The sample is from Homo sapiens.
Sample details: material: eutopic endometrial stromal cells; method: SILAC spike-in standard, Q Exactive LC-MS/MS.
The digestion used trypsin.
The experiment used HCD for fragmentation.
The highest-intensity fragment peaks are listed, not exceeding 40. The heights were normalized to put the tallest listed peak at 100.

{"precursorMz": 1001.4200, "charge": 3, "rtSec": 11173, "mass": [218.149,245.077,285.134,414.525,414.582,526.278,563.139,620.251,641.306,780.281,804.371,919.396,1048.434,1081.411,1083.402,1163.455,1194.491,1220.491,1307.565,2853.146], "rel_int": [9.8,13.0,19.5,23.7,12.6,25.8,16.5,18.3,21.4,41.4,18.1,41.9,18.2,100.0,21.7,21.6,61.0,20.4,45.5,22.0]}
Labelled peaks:
* 218.149 = y2 +AK
* 620.251 = y6
* 780.281 = y7 +C(cam)
* 1081.411 = y10 +SDV
* 1194.491 = y11 +I
* 1307.565 = y12 +I
* 285.134 = b2 +HF
* 526.278 = b4 +QI
* 641.306 = b5 +D
* 804.371 = b6 +Y
* 919.396 = b7 +D
* 1048.434 = b8 +E
* 1163.455 = b9 +D
* 1220.491 = b10 +G
* 245.077 = int DE
Suggested sequence: HFQIDYDEDGNC(cam)SLIISDVC(cam)GDDDAK selected as M+1 (85%)
PTMs: carbamidomethylation on C12 and carbamidomethylation on C20; Formula: C124H185N33O50S2; Theoretical neutral mass: 3000.2389 Da; Cleavages seen: 14 of 25; Protein match: Myosin light chain kinase, smooth muscle (MYLK, Q15746); Measured neutral mass: 3001.238 Da (M+1 peak); Residues the ladder does not order: H1-F2, Q3-I4, N11-L14, S17-V19, G21-D24, A25-K26